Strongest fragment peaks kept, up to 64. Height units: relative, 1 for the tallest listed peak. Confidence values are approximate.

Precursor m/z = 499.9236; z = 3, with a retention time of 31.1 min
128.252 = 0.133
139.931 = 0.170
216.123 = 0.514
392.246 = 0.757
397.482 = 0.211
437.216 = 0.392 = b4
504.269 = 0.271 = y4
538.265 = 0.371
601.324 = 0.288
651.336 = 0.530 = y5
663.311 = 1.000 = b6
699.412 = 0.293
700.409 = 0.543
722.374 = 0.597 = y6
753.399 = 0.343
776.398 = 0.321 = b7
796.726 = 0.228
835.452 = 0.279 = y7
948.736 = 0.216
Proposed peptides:
* IHAN(deam)PELAFEEVK, 85%
* other, 15%
Mods: deamidation on N4 | Elemental formula: C68H104N16O22 | Intensity explained: 45% | Backbone bonds with an ion: 5 of 12 | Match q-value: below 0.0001 | Species: Ferrimicrobium acidiphilum | Measured neutral mass: 1496.749 Da | Order not shown by the fragments: I1-N4, P5-E6, E10-K13

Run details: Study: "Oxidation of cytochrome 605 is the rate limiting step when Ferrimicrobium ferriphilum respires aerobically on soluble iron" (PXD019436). Sample origin: Ferrimicrobium acidiphilum DSM 19497. Experimental condition: strain: DSM 19497; material: cells. Digestion was done with trypsin. Fragment spectra were generated by HCD and measured on Orbitrap Fusion.